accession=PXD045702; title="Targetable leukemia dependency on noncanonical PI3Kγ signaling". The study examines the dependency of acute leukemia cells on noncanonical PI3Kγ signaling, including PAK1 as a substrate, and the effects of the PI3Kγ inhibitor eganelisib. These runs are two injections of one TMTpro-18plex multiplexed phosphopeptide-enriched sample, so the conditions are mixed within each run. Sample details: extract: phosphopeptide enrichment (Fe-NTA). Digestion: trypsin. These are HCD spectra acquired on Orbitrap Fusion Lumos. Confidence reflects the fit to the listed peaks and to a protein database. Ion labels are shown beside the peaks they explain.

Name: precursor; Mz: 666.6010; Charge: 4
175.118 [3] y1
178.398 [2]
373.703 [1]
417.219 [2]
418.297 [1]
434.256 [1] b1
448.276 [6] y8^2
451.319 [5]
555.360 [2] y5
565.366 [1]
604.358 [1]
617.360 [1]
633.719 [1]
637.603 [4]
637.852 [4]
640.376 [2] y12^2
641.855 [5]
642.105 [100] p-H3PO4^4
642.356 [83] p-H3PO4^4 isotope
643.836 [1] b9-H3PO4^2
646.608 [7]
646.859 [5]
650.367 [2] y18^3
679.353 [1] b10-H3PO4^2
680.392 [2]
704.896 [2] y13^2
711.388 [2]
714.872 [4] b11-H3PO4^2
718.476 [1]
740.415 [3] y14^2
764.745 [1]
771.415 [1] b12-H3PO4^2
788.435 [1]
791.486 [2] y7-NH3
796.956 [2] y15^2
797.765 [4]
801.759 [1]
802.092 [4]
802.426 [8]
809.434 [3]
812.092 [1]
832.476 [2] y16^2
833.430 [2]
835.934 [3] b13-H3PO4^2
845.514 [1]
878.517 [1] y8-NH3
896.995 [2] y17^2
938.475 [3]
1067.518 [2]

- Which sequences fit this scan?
  [TMTpro]-ENS[Phospho]REALAEAALESPRPALVR
ID confidence: 99%

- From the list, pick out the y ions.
  y1, y5, y8, y12, y13, y14, y15, y16, y17 and y18.

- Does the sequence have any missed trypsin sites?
  No cut occurred after R4, so the count is 1.